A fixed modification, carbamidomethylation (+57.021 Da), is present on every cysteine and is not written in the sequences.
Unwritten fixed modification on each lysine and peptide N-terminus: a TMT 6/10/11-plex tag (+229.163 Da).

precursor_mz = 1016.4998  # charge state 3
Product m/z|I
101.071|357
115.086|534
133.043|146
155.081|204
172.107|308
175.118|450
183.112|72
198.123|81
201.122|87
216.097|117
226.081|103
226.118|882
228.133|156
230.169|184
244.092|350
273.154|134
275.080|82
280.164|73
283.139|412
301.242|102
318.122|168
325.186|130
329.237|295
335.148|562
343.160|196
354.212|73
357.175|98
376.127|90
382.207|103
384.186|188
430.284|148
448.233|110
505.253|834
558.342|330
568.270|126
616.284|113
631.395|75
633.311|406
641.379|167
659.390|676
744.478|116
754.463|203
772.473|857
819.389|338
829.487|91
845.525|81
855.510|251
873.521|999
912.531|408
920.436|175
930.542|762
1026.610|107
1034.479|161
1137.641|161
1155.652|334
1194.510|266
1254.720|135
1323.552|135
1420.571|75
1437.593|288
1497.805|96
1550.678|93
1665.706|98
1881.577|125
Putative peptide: VTQTLTGPQVQDINECNTWQGLCR
Estimated probability: 99%
Modifications: only the fixed ones
Calculated monoisotopic mass: 3046.4803 Da
Residues the ladder does not order: P8-Q9
What each peak is: 101.071 (Q immonium) | 133.043 (C(cam) immonium) | 155.081 (internal-GP) | 175.118 (y1) | 198.123 (internal-PQ-CO) | 216.097 (internal-NT) | 226.118 (internal-PQ) | 228.133 (internal-QV) | 230.169 (cleaved tag) | 244.092 (internal-QD) | 275.080 (internal-CN) | 283.139 (internal-GPQ) | 301.242 (a1) | 318.122 (y2-NH3) | 325.186 (internal-PQV) | 329.237 (b1) | 335.148 (y2) | 343.160 (internal-VQD) | 357.175 (internal-QDI) | 376.127 (internal-CNT) | 382.207 (internal-GPQV) | 384.186 (internal-TGPQ) | 430.284 (b2) | 448.233 (y3) | 505.253 (y4) | 558.342 (b3) | 568.270 (internal-PQVQD) | 616.284 (y5-NH3) | 631.395 (a4) | 633.311 (y5) | 641.379 (b4-H2O) | 659.390 (b4) | 744.478 (a5) | 754.463 (b5-H2O) | 772.473 (b5) | 819.389 (y6) | 845.525 (a6) | 855.510 (b6-H2O) | 873.521 (b6) | 912.531 (b7-H2O) | 920.436 (y7) | 930.542 (b7) | 1034.479 (y8) | 1137.641 (b9-H2O) | 1155.652 (b9) | 1194.510 (y9) | 1254.720 (b10) | 1323.552 (y10) | 1420.571 (y11-NH3) | 1437.593 (y11) | 1497.805 (b12) | 1550.678 (y12) | 1665.706 (y13)

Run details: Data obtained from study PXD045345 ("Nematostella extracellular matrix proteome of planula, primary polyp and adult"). Sample origin: Nematostella vectensis. The sample: material: decellularized mesoglea (extracellular matrix). The digestion used trypsin. Instrument: Q Exactive.